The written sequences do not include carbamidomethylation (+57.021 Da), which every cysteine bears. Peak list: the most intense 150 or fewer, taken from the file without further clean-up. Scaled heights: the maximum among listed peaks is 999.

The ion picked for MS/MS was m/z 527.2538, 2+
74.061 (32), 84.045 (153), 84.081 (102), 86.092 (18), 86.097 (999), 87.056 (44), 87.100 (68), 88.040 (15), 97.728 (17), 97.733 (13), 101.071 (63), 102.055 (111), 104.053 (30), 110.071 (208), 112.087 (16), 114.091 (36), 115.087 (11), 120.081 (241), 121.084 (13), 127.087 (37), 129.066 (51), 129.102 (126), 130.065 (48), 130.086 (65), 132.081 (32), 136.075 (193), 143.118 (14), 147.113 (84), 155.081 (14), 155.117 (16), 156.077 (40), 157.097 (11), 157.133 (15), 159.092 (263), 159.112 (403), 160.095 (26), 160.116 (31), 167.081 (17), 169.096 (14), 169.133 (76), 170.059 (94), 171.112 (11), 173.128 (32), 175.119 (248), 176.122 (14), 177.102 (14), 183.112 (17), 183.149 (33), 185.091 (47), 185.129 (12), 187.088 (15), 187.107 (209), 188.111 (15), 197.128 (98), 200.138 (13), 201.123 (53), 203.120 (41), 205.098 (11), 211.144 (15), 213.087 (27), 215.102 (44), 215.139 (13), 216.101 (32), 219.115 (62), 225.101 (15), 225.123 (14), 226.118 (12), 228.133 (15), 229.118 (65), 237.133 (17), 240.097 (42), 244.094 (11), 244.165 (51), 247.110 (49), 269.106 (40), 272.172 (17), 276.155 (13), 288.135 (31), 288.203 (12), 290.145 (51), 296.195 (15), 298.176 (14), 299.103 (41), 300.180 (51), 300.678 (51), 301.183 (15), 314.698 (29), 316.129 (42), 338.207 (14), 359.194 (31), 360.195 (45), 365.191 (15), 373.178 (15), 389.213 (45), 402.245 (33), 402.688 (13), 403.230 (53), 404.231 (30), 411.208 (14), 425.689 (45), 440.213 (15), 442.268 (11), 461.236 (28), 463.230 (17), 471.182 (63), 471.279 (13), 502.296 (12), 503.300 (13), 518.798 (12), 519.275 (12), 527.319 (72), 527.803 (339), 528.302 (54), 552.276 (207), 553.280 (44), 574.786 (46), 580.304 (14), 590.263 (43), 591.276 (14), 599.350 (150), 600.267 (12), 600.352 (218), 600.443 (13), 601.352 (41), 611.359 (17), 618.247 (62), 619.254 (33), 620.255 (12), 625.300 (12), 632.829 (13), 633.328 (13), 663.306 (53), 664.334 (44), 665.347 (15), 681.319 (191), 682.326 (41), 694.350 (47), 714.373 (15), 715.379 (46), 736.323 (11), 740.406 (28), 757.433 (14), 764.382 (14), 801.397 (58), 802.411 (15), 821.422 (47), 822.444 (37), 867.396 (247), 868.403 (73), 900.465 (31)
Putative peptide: SVWEYVDR - 99%
Chemical formula: C48H68N12O15
Precursor mass error: +0.3 ppm
Matched intensity: 31%
Protein match: Myotubularin-related protein 5 (Sbf1, Q6ZPE2)
Protein's organism: Mus musculus
Peaks accounted for:
imm E-H2O: 84.045
imm D: 88.040
imm E: 102.055
imm R-NH3: 112.087
imm Y: 136.075
imm W: 159.092
a(2): 159.112
imm W isotope: 160.095
a(2) isotope: 160.116
b(2)-H2O: 169.096
y(1): 175.119
y(1) isotope: 176.122
b(2): 187.107
b(2) isotope: 188.111
y(2): 290.145
y(3): 389.213
y(6)-NH3 2+: 425.689
y(4): 552.276
y(4) isotope: 553.280
y(5)-H2O: 663.306
y(5): 681.319
y(5) isotope: 682.326
y(6): 867.396
y(6) isotope: 868.403

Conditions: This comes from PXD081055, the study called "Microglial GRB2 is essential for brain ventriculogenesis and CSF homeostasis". The sample under study is from Mus musculus. Sample details: material: whole brain; genotype: microglia-specific Grb2 knockout (Cx3cr1-Cre Grb2 fl/fl); health: hydrocephalus. Proteins were proteolysed with trypsin. The spectra come from Q Exactive Plus, and fragmentation was by HCD.